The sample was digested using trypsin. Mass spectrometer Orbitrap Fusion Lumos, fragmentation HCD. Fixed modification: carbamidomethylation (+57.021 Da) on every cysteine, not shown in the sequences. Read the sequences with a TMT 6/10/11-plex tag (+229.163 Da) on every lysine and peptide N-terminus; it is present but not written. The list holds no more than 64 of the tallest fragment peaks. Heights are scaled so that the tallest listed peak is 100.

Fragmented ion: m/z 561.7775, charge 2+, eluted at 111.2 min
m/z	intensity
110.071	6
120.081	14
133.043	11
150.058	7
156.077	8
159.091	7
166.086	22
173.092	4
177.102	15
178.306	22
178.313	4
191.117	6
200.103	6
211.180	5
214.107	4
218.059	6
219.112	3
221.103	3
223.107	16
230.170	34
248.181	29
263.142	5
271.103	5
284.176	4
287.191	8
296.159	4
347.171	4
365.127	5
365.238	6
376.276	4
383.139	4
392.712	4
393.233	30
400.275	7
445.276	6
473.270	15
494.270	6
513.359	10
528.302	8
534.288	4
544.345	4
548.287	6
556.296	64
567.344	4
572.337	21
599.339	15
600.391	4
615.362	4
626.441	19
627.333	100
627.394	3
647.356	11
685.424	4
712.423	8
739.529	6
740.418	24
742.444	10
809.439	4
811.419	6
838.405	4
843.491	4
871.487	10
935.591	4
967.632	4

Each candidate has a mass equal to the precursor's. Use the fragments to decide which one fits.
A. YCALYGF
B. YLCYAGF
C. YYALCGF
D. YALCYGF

Answer: C
Match counts for b and y ions: 3 for A, 3 for B, 7 for C and 3 for D.

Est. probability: 98%
Fragment assignments: {"166.09": "y1", "223.11": "y2", "383.14": "y3", "393.23": "b1", "556.30": "b2", "627.33": "b3", "740.42": "b4", "365.13": "y3-18", "365.24": "a1", "528.30": "a2", "599.34": "a3", "712.42": "a4", "218.06": "internal CG", "120.08": "imm(F)", "133.04": "imm(C(cam))", "230.17": "tag ion"}